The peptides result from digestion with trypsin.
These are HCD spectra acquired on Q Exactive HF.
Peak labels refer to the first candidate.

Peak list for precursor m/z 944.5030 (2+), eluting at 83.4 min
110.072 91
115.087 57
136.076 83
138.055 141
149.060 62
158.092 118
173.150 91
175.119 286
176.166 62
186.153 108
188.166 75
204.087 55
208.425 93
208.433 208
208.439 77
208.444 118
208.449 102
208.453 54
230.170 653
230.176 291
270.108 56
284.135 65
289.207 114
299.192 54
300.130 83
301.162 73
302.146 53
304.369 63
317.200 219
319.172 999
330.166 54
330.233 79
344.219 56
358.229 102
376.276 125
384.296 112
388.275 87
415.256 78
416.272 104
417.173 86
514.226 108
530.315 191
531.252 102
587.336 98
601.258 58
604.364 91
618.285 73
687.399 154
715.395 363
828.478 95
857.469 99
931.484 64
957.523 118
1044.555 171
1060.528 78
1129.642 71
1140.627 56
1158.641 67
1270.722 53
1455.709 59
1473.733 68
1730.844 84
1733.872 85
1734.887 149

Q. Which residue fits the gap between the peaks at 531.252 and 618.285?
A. The gap comes to 87.033. The residue that fits is serine (S), residue mass 87.032.

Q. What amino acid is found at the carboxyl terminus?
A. Arginine (R).

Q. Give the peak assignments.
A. y1 +R (175.119) | y3 +GS (319.172) | y5 +PD (531.252) | y6 +S (618.285) | y9 +SLI (931.484) | y10 +E (1060.528) | b1 +[+229.1629]-S (317.200) | b2 +V (416.272) | b3 +N (530.315) | b4 +G (587.336) | b5 +Q (715.395) | b6 +I (828.478) | b7 +E (957.523) | b8 +S (1044.555) | b10 +LI (1270.722) | y1-NH3 (158.092) | y3-H2O (301.162) | y3-NH3 (302.146) | y4-NH3 (417.173) | y5-NH3 (514.226) | y6-NH3 (601.258) | y14-NH3 (1455.709) | a1 (289.207) | a2 (388.275) | a5 (687.399) | int PDG (270.108) | int NGQ (300.130) | int IES (330.166) | whole tag (230.170)

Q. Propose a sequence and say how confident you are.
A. [+229.1629]-SVNGQIESLISPDGSR, very high